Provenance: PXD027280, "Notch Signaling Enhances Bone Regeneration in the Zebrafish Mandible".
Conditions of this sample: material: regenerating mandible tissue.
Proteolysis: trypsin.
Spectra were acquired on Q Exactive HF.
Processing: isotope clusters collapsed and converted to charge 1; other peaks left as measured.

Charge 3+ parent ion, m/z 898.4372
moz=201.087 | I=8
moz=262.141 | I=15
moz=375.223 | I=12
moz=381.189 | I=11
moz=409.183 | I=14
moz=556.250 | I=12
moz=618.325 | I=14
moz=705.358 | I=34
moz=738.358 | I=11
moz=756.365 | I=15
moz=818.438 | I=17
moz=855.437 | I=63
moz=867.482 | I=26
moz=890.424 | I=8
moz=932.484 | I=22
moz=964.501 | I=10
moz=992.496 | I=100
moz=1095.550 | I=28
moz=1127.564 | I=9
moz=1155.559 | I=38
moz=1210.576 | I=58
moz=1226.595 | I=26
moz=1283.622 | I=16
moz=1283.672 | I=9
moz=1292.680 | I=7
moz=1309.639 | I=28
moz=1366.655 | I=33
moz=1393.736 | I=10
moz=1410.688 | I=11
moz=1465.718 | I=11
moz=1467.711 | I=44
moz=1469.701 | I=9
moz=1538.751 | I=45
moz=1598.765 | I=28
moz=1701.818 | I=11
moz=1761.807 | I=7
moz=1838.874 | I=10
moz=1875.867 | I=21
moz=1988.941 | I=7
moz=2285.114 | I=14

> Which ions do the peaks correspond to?
201.087: b2
262.141: y2
375.223: y3
381.189: a4
409.183: b4
556.250: b5
618.325: y5
705.358: y6
738.358: b7-18
756.365: b7
818.438: y7
855.437: b8
932.484: y8
964.501: a9
992.496: b9
1095.550: y9
1127.564: a10
1155.559: b10
1210.576: y10
1226.595: b11
1283.622: b12
1309.639: y11
1366.655: b13-18
1410.688: y12
1465.718: b14-18
1467.711: y13
1538.751: y14
1598.765: b15
1701.818: y15
1761.807: b16
1838.874: y16
1875.867: b17
1988.941: b18
2285.114: y20

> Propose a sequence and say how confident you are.
AEAHFSLVHYAGTVDYNISGWLDK
Reliability: firm

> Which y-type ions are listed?
y2, y3, y5, y6, y7, y8, y9, y10, y11, y12, y13, y14, y15, y16 and y20.